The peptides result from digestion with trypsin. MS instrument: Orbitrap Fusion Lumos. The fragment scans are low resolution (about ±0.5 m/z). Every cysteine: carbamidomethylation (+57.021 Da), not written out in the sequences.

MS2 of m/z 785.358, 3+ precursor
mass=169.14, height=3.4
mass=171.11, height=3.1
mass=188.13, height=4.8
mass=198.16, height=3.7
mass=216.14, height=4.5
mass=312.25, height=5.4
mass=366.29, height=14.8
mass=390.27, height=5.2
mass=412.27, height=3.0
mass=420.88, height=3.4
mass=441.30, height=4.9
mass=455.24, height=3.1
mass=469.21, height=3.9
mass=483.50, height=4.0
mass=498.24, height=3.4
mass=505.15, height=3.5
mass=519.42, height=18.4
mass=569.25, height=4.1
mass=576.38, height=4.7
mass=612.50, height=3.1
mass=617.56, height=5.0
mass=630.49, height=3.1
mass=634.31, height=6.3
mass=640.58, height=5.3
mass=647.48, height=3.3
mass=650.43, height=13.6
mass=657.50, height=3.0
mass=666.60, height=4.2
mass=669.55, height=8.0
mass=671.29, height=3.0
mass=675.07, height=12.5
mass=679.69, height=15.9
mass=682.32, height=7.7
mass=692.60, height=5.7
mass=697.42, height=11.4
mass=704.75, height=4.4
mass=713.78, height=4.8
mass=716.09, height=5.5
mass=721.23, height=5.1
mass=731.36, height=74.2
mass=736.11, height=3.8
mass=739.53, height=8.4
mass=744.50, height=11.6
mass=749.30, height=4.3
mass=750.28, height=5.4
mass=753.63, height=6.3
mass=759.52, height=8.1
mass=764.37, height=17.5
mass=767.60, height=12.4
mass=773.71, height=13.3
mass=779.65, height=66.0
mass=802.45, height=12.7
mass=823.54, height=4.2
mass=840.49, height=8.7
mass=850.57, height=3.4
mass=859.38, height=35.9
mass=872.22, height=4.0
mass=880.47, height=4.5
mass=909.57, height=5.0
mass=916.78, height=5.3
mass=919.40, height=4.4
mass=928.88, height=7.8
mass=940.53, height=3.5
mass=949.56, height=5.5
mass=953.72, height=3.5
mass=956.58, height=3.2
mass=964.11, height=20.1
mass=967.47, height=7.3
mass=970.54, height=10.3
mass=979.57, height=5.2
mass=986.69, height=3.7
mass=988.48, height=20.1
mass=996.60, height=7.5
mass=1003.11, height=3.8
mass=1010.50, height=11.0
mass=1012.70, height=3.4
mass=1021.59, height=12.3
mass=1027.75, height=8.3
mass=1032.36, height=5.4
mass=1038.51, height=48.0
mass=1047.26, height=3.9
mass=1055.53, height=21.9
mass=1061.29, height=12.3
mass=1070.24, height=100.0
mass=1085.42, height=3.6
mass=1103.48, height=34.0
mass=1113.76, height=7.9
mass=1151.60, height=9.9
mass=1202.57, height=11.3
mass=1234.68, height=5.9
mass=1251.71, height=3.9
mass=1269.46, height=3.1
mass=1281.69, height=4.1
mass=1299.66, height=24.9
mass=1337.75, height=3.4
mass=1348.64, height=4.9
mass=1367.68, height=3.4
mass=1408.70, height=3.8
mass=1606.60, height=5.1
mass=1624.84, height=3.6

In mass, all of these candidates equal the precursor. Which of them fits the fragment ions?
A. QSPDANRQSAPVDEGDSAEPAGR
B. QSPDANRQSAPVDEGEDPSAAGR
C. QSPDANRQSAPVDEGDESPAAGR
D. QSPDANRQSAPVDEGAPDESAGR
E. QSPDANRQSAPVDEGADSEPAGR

D; QSPDANRQSAPVDEGAPDESAGR. Matching b and y ions: 16 for A, 16 for B, 16 for C, 21 for D and 18 for E.

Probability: 99%
Fragment assignments: 188.13 is a2+, 198.16 is b2-H2O+, 216.14 is b2+, 366.29 is y7++, 390.27 is y4+, 519.42 is y5+ or b10-H2O++, 634.31 is y6+, 650.43 is y13++, 675.07 is b13-H2O++, 731.36 is y7+, 739.53 is b14-H2O++, 779.65 is precursor-H2O+++, 802.45 is y8+, 859.38 is y9+, 880.47 is b8-NH3+, 964.11 is y19++, 967.47 is b9-NH3+, 970.54 is y10-H2O+, 988.48 is y10+, 1021.59 is y20++, 1038.51 is b10-NH3+, 1055.53 is b10+, 1070.24 is y21++, 1103.48 is y11+, 1113.76 is y22++, 1202.57 is y12+, 1251.71 is b12+, 1299.66 is y13+, 1348.64 is b13-H2O+